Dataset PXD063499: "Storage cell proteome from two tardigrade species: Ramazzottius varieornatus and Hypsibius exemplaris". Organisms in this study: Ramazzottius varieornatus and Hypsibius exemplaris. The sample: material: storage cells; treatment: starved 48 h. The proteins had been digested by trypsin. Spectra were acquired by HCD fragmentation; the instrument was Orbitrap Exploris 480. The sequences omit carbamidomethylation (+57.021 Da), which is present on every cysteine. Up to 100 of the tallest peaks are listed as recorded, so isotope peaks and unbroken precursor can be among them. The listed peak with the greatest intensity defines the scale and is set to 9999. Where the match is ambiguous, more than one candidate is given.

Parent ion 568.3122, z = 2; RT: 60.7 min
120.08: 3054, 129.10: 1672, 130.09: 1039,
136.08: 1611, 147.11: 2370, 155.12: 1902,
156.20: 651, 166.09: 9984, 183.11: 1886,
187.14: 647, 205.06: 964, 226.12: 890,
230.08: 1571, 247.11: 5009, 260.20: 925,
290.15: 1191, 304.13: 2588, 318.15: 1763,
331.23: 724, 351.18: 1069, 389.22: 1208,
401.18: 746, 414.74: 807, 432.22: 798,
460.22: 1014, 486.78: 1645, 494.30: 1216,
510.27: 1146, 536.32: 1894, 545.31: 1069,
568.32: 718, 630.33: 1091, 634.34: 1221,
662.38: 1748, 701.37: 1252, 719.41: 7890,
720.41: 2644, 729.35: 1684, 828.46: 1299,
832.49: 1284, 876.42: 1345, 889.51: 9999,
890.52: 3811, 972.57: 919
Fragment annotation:
y1-18 129.10
y1-17 130.09
imm Y 136.08
y1 147.11
b2-64 183.11
internal M(ox)G 205.06
internal GPA 226.12
b2 247.11
y2 260.20
b3 304.13
internal M(ox)GI 318.15
y3 331.23
y4 494.30
y10-17^2 510.27
y6 662.38
y7 719.41
y7 iso1 720.41
y8 832.49
b9 876.42
y9 889.51
y9 iso1 890.52
Hits:
1. VM(ox)GIGPAYAIK: near certain, 99%
Mods: oxidation on M2; Formula: C52H86N12O14S; Theoretical neutral mass: 1134.6107 Da; Precursor mass error: -0.8 ppm; Matched intensity: 58%; Bond coverage: 8 of 10; Protein match: Uncharacterized protein (RvY_07825-1, A0A1D1V3L2); Protein's organism: Ramazzottius varieornatus; Neutral mass: 1134.610 Da; Residues whose order the peaks leave open: V1-M2, P6-A7